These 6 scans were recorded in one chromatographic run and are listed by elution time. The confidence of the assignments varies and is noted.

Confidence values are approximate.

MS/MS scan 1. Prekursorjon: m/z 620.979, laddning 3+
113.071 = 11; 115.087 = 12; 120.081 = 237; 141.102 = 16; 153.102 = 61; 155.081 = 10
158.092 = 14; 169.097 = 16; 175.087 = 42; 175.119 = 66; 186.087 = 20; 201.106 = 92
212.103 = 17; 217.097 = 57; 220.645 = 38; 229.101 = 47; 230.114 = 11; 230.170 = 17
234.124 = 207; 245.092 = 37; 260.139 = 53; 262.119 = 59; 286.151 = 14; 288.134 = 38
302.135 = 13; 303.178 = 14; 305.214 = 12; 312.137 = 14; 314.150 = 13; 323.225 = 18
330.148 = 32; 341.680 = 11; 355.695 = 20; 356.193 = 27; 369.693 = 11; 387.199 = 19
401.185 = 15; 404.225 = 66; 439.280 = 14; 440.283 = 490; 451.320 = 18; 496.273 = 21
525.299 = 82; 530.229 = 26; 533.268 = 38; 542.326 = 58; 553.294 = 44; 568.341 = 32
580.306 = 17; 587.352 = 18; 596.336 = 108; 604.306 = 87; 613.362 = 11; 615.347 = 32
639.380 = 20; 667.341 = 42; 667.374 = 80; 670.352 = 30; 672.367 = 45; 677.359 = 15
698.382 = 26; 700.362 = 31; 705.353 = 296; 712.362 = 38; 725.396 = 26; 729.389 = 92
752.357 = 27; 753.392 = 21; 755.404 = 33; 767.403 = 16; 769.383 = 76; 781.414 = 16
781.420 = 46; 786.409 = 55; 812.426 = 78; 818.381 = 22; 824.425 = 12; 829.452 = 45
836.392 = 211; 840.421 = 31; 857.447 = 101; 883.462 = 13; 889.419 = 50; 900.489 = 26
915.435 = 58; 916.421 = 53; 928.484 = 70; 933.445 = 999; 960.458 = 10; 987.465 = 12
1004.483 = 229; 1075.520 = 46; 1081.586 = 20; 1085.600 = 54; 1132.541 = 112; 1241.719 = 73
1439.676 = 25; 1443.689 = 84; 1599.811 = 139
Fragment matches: 120.08 -> immonium F, 141.10 -> internal-AP-CO, 158.09 -> y1-NH3+, 169.10 -> internal-AP, 175.12 -> y1+, 201.11 -> internal-PM-CO, 212.10 -> internal-TQ-H2O, 229.10 -> internal-PM, 230.11 -> internal-TQ, 286.15 -> y2-NH3+, 302.14 -> internal-TAE, 303.18 -> y2+, 305.21 -> tag ion, 312.14 -> internal-PMT-H2O, 330.15 -> internal-PMT, 387.20 -> y3-NH3+, 401.19 -> internal-APMT, 404.23 -> y3+, 530.23 -> internal-PMTAE, 533.27 -> y4+, 604.31 -> y5+, 705.35 -> y6+, 712.36 -> b3-NH3+, 729.39 -> b3+, 769.38 -> b4-NH3+, 786.41 -> b4+, 818.38 -> y7-H2O+, 829.45 -> a5+, 836.39 -> y7+, 840.42 -> b5-NH3+, 857.45 -> b5+, 900.49 -> a6+, 915.44 -> y8-H2O+, 916.42 -> y8-NH3+, 928.48 -> b6+, 933.45 -> y8+, 987.47 -> y9-NH3+, 1004.48 -> y9+, 1075.52 -> y10+, 1132.54 -> y11+
Peptide: (tmtpro)-NFYGAAPMTAETQR - near certain, 99%
Species: Rattus norvegicus; Measured neutral mass: 1859.915 Da

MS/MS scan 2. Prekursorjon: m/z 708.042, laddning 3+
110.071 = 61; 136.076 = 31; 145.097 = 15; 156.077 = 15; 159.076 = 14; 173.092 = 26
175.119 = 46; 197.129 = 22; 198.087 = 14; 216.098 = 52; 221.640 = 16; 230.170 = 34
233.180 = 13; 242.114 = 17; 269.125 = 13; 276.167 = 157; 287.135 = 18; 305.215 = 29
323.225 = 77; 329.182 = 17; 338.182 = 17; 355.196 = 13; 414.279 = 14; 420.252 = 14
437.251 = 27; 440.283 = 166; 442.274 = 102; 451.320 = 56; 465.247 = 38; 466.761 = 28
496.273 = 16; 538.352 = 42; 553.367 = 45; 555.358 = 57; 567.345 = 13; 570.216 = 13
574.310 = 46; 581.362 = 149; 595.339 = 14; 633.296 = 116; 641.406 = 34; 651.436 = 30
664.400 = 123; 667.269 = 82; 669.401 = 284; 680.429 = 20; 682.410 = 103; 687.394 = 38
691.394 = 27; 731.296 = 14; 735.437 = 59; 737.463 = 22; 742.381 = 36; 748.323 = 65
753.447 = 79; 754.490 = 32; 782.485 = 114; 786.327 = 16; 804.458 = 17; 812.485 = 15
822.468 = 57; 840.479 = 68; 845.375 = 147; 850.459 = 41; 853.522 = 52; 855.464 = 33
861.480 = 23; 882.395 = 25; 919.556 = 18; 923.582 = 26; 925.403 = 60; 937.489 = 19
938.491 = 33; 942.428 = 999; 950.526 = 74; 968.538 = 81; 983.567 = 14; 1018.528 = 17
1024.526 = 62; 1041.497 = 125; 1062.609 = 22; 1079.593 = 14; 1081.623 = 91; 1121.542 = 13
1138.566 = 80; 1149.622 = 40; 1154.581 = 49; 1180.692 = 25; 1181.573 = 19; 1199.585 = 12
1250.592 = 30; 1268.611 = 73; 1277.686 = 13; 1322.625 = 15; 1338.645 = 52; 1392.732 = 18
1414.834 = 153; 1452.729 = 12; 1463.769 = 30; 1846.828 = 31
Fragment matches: 136.08 -> immonium Y, 145.10 -> internal-TA-CO, 159.08 -> internal-AS, 173.09 -> internal-TA, 175.12 -> y1+, 197.13 -> internal-VP, 198.09 -> internal-SQ-H2O, 216.10 -> internal-SQ, 269.13 -> internal-ASQ-H2O, 276.17 -> y2+, 287.14 -> internal-ASQ, 305.22 -> tag ion, 329.18 -> internal-SQL, 440.28 -> a1+, 553.37 -> a2+, 570.22 -> internal-PDNQD, 581.36 -> b2+, 633.30 -> y5+, 664.40 -> b3-H2O+, 667.27 -> internal-PPDNQD, 682.41 -> b3+, 731.30 -> y6-NH3+, 735.44 -> b4-H2O+, 748.32 -> y6+, 753.45 -> b4+, 812.49 -> a5+, 822.47 -> b5-H2O+, 840.48 -> b5+, 845.38 -> y7+, 925.40 -> y8-NH3+, 942.43 -> y8+, 950.53 -> b6-H2O+, 968.54 -> b6+, 1041.50 -> y9+, 1081.62 -> b7+, 1154.58 -> y10+, 1180.69 -> b8+
Peptide: (tmtpro)-YLTASQLVPPDNQDTR - near certain, 99%
Measured neutral mass: 2121.104 Da

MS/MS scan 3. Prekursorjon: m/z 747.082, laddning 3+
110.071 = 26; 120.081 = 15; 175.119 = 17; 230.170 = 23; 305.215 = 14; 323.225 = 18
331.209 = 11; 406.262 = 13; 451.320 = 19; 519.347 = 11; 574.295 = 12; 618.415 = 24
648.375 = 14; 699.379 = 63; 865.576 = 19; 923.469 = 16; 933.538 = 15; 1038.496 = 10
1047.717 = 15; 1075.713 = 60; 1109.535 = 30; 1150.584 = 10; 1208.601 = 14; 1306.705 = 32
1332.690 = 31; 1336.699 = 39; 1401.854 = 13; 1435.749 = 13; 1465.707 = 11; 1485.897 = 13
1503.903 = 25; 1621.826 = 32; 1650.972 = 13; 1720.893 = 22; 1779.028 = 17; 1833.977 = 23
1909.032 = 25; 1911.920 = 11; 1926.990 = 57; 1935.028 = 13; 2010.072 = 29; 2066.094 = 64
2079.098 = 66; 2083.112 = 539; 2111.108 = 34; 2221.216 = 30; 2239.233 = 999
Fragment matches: 175.12 -> y1+, 305.22 -> tag ion, 331.21 -> y3+, 406.26 -> b1+, 519.35 -> b2+, 574.30 -> y5+, 618.42 -> b3+, 933.54 -> b5+, 1306.71 -> y9+, 1435.75 -> y10+, 1621.83 -> y11+, 1720.89 -> y12+, 1833.98 -> y13+, 1909.03 -> b11+, 2239.23 -> precursor+
Peptide: (tmtpro)-TIVWEGK(tmtpro)NENEVGR - very likely, 90%
Species: Rattus norvegicus; Measured neutral mass: 2238.224 Da

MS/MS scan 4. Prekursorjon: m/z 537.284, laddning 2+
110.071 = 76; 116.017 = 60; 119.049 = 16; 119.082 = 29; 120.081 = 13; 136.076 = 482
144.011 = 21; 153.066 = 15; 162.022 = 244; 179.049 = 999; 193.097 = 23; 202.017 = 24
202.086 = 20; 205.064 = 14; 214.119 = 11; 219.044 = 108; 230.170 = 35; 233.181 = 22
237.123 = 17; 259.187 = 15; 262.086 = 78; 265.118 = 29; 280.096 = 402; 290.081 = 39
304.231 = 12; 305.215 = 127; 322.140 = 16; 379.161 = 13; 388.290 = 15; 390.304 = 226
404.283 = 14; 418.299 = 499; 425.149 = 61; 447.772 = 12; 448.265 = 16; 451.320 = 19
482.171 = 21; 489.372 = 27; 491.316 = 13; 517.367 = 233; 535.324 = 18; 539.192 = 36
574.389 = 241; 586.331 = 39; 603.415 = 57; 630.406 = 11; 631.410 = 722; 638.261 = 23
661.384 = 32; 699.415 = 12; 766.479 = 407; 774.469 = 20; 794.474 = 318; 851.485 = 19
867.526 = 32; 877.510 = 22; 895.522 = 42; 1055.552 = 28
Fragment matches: 136.08 -> immonium Y, 205.06 -> y2-H2O+, 262.09 -> y3-H2O+, 280.10 -> y3+, 305.22 -> tag ion, 379.16 -> y4+, 766.48 -> a4+, 794.47 -> b4+, 851.49 -> b5+
Peptide: (tmtpro)-YINVGM(ox)G - likely, 75%; (tmtpro)-IYNVGM(ox)G - long shot, 15%
Measured neutral mass: 1072.553 Da

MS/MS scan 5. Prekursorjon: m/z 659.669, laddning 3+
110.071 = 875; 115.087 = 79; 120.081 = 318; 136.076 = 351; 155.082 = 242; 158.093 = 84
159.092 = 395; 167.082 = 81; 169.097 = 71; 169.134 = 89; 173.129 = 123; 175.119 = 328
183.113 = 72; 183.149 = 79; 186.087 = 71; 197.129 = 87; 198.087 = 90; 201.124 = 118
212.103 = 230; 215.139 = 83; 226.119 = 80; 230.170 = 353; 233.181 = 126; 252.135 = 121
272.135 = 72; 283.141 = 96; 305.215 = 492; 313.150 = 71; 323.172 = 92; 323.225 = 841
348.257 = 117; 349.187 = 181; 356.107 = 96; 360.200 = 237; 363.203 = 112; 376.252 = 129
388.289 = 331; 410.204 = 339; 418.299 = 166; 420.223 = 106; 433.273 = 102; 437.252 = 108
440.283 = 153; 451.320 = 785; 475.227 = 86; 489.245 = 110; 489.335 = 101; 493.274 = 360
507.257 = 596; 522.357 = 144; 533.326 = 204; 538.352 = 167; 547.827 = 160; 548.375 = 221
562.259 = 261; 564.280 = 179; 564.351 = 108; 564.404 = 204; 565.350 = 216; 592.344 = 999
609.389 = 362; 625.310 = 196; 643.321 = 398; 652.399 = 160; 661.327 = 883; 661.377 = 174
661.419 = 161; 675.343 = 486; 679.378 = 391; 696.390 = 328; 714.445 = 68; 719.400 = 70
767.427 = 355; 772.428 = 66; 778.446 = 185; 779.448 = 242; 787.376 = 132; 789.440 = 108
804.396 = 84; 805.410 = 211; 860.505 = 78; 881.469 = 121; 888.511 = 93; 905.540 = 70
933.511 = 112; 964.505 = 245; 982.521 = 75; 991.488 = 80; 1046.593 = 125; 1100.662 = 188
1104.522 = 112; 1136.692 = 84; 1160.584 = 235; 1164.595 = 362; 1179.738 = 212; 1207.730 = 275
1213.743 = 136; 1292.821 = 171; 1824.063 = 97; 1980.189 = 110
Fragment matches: 158.09 -> y1-NH3+, 159.09 -> immonium W, 175.12 -> y1+, 272.14 -> y2-NH3+, 305.22 -> tag ion, 360.20 -> y3+, 475.23 -> y4+, 493.27 -> b2+, 562.26 -> y5+, 564.35 -> a3+, 592.34 -> b3+, 675.34 -> y6+
Peptide: (tmtpro)-MGVPNANWQLSDANR - near certain, 99%
Measured neutral mass: 1975.985 Da

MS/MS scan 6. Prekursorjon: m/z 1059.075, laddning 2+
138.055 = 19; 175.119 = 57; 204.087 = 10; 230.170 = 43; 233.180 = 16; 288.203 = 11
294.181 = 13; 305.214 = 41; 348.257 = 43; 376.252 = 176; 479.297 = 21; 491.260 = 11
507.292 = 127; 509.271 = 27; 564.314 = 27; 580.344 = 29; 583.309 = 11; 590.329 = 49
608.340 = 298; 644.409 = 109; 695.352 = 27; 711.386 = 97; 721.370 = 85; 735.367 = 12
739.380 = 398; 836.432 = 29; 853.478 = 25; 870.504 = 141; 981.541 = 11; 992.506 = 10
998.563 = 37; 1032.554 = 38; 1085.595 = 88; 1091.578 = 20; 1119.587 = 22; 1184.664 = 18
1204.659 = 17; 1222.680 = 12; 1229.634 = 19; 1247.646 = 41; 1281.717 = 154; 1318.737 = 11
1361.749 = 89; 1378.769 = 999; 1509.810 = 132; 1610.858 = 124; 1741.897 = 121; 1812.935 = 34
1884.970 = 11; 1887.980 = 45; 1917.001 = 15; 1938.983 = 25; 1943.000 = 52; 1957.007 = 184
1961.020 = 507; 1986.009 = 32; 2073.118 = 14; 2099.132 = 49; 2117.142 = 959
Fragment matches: 175.12 -> y1+, 288.20 -> y2+, 294.18 -> internal-PPV, 305.21 -> tag ion, 348.26 -> a1+, 376.25 -> b1+, 479.30 -> a2+, 507.29 -> b2+, 509.27 -> internal-PPVSQ, 580.34 -> a3+, 583.31 -> internal-PEGSIV, 590.33 -> b3-H2O+, 608.34 -> b3+, 644.41 -> y6+, 711.39 -> a4+, 721.37 -> b4-H2O+, 739.38 -> b4+, 836.43 -> b5+, 853.48 -> y8-NH3+, 870.50 -> y8+, 981.54 -> y9-NH3+, 998.56 -> y9+, 1032.55 -> b7+, 1085.60 -> y10+, 1119.59 -> b8+, 1184.66 -> y11+, 1229.63 -> b9-H2O+, 1247.65 -> b9+, 1281.72 -> y12+, 1361.75 -> y13-NH3+, 1378.77 -> y13+, 1509.81 -> y14+, 1610.86 -> y15+, 1741.90 -> y16+, 1812.94 -> b15-NH3+, 2117.14 -> precursor+
Peptide: (tmtpro)-AMTMPPVSQPEGSIVLR - near certain, 99%
Species: Rattus norvegicus; Measured neutral mass: 2116.135 Da

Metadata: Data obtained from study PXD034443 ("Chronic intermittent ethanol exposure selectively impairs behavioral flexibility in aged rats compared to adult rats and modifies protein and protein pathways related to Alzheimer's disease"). Source organism: Rattus norvegicus. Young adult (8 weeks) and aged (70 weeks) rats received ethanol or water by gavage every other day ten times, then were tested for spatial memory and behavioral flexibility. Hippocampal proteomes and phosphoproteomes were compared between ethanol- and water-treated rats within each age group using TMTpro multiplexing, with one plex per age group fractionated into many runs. The sample: material: hippocampus; time: young adult (8 weeks old at start); tmt mix: ethanol gavage and water gavage rats; fraction: 5. For digestion, trypsin was used. The instrument used was Q Exactive HF.